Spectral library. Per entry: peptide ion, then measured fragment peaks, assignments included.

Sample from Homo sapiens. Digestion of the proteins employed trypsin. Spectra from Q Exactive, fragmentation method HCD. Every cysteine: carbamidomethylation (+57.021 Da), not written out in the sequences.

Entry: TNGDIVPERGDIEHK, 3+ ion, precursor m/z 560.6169
peak 101.071 / 21
peak 110.071 / 100 <H immonium>
peak 113.071 / 8
peak 119.081 / 9
peak 127.050 / 8
peak 127.086 / 18
peak 129.066 / 28
peak 129.102 / 67 <y1-H2O>
peak 130.086 / 20 <y1-NH3>
peak 136.076 / 14
peak 137.116 / 7
peak 142.086 / 16
peak 147.112 / 26 <y1>
peak 159.091 / 22
peak 171.076 / 17
peak 172.071 / 10 <internal NG>
peak 185.165 / 9
peak 187.107 / 91
peak 199.070 / 20 <b2-NH3>
peak 216.097 / 29 <b2>
peak 246.156 / 8
peak 266.159 / 15 <y2-H2O>
peak 273.118 / 8 <b3>
peak 284.170 / 25 <y2>
peak 286.140 / 7 <internal GDI>
peak 291.044 / 47
peak 293.039 / 10
peak 371.118 / 23 <b4-NH3>
peak 476.726 / 8
peak 531.770 / 9 <y9-H2O(2+)>
peak 540.776 / 46 <y9(2+)>
peak 590.310 / 26 <y10(2+)>
peak 646.845 / 18 <y11(2+)>
peak 732.869 / 18 <y13(2+)>
peak 797.373 / 16
peak 896.443 / 7
peak 952.443 / 9
peak 1063.498 / 7
peak 1080.539 / 10 <y9>
peak 1181.573 / 8
Chance of being right: 0.99

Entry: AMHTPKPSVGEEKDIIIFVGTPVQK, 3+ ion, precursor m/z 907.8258
peak 101.071 / 13 <Q immonium>
peak 110.072 / 60 <H immonium>
peak 120.081 / 16 <F immonium>
peak 129.102 / 48 <y1-H2O>
peak 136.076 / 22
peak 137.117 / 15
peak 147.112 / 16 <y1>
peak 181.061 / 14
peak 181.097 / 20
peak 197.128 / 15 <internal PV>
peak 201.087 / 15
peak 217.082 / 55
peak 239.114 / 39 <internal HT>
peak 240.136 / 21
peak 245.077 / 82
peak 257.160 / 20 <y2-H2O>
peak 258.144 / 50 <y2-NH3>
peak 275.171 / 25 <y2>
peak 316.113 / 33 <internal GEE>
peak 325.185 / 22 <internal PVQ>
peak 340.143 / 59 <b3>
peak 389.225 / 20
peak 405.216 / 12 <internal FVGT>
peak 441.191 / 63 <b4>
peak 471.292 / 100 <y4>
peak 629.363 / 36 <y6>
peak 728.434 / 23 <y7>
peak 745.363 / 25 <b14-H2O(2+)>
peak 754.362 / 33 <b14(2+)>
peak 796.914 / 13
peak 802.405 / 13 <b15-NH3(2+)>
peak 810.903 / 22 <b15(2+)>
peak 811.406 / 25 <b15(2+)+i>
peak 867.443 / 16 <b16(2+)>
peak 875.497 / 44 <y8>
peak 988.586 / 41 <y9>
peak 1101.672 / 25 <y10>
peak 1141.630 / 15
peak 1167.591 / 21
peak 1329.788 / 14 <y12>
Chance of being right: 0.99

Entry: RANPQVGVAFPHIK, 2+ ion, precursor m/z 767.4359
peak 110.071 / 30 <H immonium>
peak 115.087 / 12
peak 120.081 / 54 <F immonium>
peak 129.102 / 13 <y1-H2O>
peak 137.116 / 18
peak 147.113 / 12 <y1>
peak 155.127 / 10
peak 166.061 / 9
peak 191.085 / 8
peak 207.124 / 53 <internal PH-CO>
peak 226.118 / 17 <internal PQ>
peak 235.119 / 66 <internal PH>
peak 251.150 / 9 <internal HI>
peak 260.196 / 19 <y2>
peak 332.163 / 13
peak 348.203 / 11 <internal PHI>
peak 362.197 / 8 <b7(2+)>
peak 397.254 / 11 <y3>
peak 411.732 / 18 <b8(2+)>
peak 447.250 / 35 <b9(2+)>
peak 494.308 / 45 <y4>
peak 520.784 / 10 <b10(2+)>
peak 552.762 / 8
peak 623.842 / 21
peak 637.839 / 45 <b12(2+)>
peak 666.364 / 8 <b6>
peak 680.387 / 8
peak 680.886 / 8
peak 694.387 / 8 <b13(2+)>
peak 694.886 / 9 <b13(2+)+i>
peak 723.388 / 11 <b7>
peak 758.921 / 8 <precursor-NH3(2+)>
peak 822.460 / 11 <b8>
peak 865.506 / 8
peak 893.492 / 44 <b9>
peak 967.517 / 11
peak 1012.568 / 44 <a10>
peak 1040.561 / 100 <b10>
peak 1096.553 / 9
peak 1274.663 / 9 <b12>
Chance of being right: 0.99